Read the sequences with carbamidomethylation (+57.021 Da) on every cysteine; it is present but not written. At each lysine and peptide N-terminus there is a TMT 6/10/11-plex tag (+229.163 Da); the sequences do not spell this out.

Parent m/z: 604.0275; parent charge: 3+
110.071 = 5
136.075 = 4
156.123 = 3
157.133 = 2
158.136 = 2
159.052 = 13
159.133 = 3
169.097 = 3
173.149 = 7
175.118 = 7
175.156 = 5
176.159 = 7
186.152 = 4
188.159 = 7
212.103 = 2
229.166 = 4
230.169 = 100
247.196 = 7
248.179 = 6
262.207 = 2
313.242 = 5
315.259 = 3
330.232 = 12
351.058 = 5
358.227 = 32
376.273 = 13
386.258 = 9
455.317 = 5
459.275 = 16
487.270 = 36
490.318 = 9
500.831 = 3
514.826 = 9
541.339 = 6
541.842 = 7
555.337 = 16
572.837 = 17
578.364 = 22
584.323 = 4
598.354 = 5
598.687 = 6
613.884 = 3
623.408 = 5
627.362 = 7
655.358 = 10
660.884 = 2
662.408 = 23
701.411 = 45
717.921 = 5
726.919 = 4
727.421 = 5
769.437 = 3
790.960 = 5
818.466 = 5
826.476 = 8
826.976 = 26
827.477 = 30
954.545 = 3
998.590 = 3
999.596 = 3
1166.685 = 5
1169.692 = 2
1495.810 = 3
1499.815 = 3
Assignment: QEPAPKPNNK - 0.99
Modified residues: only the fixed ones | Calculated monoisotopic mass: 1809.0717 Da | Precursor mass error: -6.1 ppm | Protein match: Cleavage and polyadenylation specificity factor subunit 7 (Cpsf7, Q8BTV2) | Taxon: Mus musculus | Precursor neutral mass: 1809.061 Da | Residues the ladder does not order: P5-K6, P7-N8
Ion assignments: 230.169 = cleaved tag; 701.411 = y4; 487.270 = b2; 358.227 = b1; 662.408 = y8++; 578.364 = y6++; 459.275 = a2; 555.337 = b6++; 376.273 = y1; 330.232 = a1; 655.358 = b4; 490.318 = y2; 627.362 = a4; 598.687 = precursor-NH3+++ M+1; 455.317 = internal PK; 598.354 = precursor-NH3+++; 623.408 = internal PAPK; 584.323 = b3; 613.884 = y7++; 169.097 = internal PA; 212.103 = internal PN; 660.884 = b8++

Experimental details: Organism(s): Mus musculus. Recorded for this sample: material: CD4+ T cell blasts; extract: streptavidin affinity purification; mixed: p110δ-AviTag vs control pull-down, unstimulated vs TCR-stimulated. Proteins were digested with trypsin. Acquired on Q Exactive Plus with HCD.